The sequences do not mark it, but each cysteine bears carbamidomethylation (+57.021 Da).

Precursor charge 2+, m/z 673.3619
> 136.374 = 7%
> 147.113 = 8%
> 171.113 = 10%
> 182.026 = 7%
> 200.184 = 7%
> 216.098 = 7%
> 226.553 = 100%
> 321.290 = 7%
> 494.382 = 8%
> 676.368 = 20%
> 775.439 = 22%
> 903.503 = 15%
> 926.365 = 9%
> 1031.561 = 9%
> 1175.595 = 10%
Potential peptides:
1. LGGSGAQVLMDAVK, probability 90%
Modifications: none
Formula: C57H100N16O19S
Precursor error: +1.6 ppm
Cleavages seen: 6 of 13
Protein match: S8 family serine peptidase (NA23_05775, A0AAI8CLQ9)
Protein positions: 256-269
Matched peaks: 147.113 y1, 676.368 y6, 775.439 y7, 903.503 y8, 1031.561 y10, 1175.595 y12, 171.113 b2, 216.098 int. SGA

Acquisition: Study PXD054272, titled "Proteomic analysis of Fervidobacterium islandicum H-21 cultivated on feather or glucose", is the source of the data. The biological material was derived from Fervidobacterium islandicum. The sample: strain: H-21; genome: CP126499. The digestion used trypsin. Analysis was carried out on Orbitrap Exploris 480.